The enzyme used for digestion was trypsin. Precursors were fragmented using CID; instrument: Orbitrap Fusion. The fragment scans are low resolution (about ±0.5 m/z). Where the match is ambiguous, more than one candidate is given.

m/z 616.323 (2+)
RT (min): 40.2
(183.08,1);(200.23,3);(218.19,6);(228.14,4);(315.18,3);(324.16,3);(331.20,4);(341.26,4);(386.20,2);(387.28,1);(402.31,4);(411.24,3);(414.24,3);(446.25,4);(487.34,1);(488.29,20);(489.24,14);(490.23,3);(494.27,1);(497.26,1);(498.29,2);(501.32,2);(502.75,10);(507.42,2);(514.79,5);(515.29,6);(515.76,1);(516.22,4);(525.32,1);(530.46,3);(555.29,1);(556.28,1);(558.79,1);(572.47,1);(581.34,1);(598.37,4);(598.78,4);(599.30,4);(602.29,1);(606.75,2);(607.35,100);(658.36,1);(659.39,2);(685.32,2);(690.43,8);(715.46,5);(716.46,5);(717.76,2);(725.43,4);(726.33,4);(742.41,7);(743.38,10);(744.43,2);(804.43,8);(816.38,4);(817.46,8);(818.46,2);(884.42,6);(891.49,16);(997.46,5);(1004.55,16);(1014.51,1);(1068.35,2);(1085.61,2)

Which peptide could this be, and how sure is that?
QVLSNC[+57.0215]QALAK
Reliability: 0.99
Other possibilities: none

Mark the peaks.
218.19 [y2], 228.14 [b2], 324.16 [b3-17], 331.20 [y3], 341.26 [b3], 402.31 [y4], 411.24 [b4-17], 446.25 [y8(2+)], 502.75 [y9(2+)], 530.46 [y5], 607.35 [precursor-18(2+)], 690.43 [y6], 804.43 [y7], 884.42 [b8-17], 891.49 [y8], 997.46 [b9-17], 1004.55 [y9], 1014.51 [b9]

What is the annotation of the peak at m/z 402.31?
m/z 402.31, ion y4, the last 4 residues (ALAK), charge 1+.

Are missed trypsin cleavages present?
Zero missed sites.

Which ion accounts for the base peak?
The annotation at m/z 607.35 is precursor-18(2+), which stands for the whole peptide after loss of water.

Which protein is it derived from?
Serine hydroxymethyltransferase (AB1Y20_017475, A0AB34JP43), residues 345 to 355.